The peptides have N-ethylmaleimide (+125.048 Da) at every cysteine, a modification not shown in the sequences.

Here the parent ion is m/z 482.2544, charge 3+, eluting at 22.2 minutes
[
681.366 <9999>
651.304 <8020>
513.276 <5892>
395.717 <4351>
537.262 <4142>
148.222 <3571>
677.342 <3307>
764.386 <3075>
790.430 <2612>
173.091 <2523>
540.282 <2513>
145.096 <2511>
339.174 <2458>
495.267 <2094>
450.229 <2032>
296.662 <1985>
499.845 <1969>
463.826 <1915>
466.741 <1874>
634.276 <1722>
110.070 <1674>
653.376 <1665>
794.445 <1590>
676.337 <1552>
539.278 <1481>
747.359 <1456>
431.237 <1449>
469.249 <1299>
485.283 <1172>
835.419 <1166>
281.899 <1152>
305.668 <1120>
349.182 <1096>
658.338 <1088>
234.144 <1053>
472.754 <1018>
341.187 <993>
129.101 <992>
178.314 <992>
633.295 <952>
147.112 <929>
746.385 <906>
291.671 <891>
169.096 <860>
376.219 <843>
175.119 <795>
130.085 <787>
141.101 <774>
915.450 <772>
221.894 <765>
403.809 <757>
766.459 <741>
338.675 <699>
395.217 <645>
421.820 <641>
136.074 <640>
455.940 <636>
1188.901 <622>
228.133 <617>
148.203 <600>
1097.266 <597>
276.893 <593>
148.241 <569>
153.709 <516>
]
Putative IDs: {"RAPSTPALNSTSSR": 0.99}
Mods: none
Elemental formula: C58H101N21O22
Error: -1.1 ppm
Cleavages seen: 8 of 13
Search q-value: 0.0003
Neutral mass: 1443.741 Da
Order taken from the database: R1-T5
Identified fragments: internal-AP-CO (141.101); internal-AP (169.096); y1 (175.119); internal-LN (228.133); b6-H2O²⁺ (296.662); b6²⁺ (305.668); b7²⁺ (341.187); y3 (349.182); y4 (450.229); y9²⁺ (466.741); a5 (485.283); b5-H2O (495.267); b5 (513.276); y5 (537.262); y6-H2O (633.295); y6-NH3 (634.276); y6 (651.304); b7 (681.366); y7-NH3 (747.359); y7 (764.386); a8 (766.459); b8 (794.445); y8 (835.419); y9-NH3 (915.450)

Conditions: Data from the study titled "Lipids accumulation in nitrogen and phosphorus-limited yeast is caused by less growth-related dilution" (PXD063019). Species in the dataset: Yarrowia lipolytica and Rhodotorula toruloides. The sample: strain: IFO0880; material: cells; method: label-free data-dependent acquisition, Orbitrap Fusion Lumos. The protease used was trypsin. Fragmentation was carried out by HCD.